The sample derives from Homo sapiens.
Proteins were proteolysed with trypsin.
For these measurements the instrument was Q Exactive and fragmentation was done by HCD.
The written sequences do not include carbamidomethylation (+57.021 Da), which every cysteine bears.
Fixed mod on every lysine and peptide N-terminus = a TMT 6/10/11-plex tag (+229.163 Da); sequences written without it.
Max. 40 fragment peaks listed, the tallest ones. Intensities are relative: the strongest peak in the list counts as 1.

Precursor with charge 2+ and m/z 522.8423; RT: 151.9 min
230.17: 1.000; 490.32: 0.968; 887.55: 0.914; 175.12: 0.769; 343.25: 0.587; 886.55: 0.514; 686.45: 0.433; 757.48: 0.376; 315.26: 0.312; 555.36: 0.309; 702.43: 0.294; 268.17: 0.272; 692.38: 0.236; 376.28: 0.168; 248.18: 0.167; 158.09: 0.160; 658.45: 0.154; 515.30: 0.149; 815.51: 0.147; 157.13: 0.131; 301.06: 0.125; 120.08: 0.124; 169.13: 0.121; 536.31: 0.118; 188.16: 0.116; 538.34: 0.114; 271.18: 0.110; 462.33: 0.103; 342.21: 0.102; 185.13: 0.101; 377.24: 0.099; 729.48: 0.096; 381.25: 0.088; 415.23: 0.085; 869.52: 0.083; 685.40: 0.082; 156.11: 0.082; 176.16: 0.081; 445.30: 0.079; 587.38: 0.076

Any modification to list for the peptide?
None to report.

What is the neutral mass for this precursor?
From (m/z − 1.00728) × 2 we get 1043.670 Da.

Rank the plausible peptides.
LFPVAIR
Estimated probability: 99%

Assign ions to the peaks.
| m/z | ion |
|---|---|
| 230.17 | whole tag |
| 490.32 | b2 |
| 175.12 | y1 |
| 343.25 | b1 |
| 686.45 | b4 |
| 757.48 | b5 |
| 315.26 | a1 |
| 555.36 | y5 |
| 702.43 | y6 |
| 268.17 | internal PVA |
| 158.09 | y1-NH3 |
| 658.45 | a4 |
| 157.13 | internal AI-CO |
| 120.08 | Imm-F |
| 538.34 | y5-NH3 |
| 271.18 | y2-NH3 |
| 462.33 | a2 |
| 342.21 | y3-NH3 |
| 185.13 | internal AI |
| 729.48 | a5 |
| 381.25 | internal PVAI |
| 415.23 | internal FPVA |
| 685.40 | y6-NH3 |
| 587.38 | b3 |

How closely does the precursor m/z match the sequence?
We calculate m/z 522.8420, so the error is +0.6 ppm.

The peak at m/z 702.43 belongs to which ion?
The ion at m/z 702.43 is y6, corresponding to the last 6 residues (FPVAIR), charge 1+.